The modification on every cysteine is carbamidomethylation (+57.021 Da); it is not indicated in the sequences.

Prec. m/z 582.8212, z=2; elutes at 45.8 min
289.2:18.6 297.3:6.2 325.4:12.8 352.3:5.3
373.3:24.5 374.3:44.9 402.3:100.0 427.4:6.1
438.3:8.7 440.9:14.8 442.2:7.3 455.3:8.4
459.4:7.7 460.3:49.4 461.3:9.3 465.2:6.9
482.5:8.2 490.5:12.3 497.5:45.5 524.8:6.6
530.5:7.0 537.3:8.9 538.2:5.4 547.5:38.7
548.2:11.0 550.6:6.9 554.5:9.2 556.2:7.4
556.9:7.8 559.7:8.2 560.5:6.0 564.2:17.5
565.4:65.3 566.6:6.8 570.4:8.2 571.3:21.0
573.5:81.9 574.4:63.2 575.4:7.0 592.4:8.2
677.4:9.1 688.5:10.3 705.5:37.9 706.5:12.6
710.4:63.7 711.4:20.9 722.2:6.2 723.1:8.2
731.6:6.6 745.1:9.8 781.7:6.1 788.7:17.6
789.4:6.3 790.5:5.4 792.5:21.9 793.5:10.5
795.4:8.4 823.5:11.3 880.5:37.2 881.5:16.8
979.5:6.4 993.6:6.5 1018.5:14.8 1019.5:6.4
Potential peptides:
#1 GNLGIHISPEK - 99%
Intensity explained: 48%
Cleavages seen: 9 of 10
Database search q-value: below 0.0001
Interpreted peaks:
373.3  y3
460.3  y4
573.5  y5
710.4  y6
823.5  y7
880.5  y8
440.9  y8++
993.6  y9
497.5  y9++
554.5  y10++
455.3  b5
592.4  b6
705.5  b7
792.5  b8
1018.5  b10
442.2  y4-H2O
438.3  b5-NH3
688.5  b7-NH3
427.4  a5
677.4  a7
461.3  y4 isotope
706.5  b7 isotope
711.4  y6 isotope
793.5  b8 isotope
881.5  y8 isotope
1019.5  b10 isotope

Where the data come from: Source organism: Magallana gigas. Sample details: material: gill mitochondria; extract: phosphoprotein-enriched mitochondrial proteins. Protease: trypsin. Frag. method: CID. The fragment scans are low resolution (about ±0.5 m/z).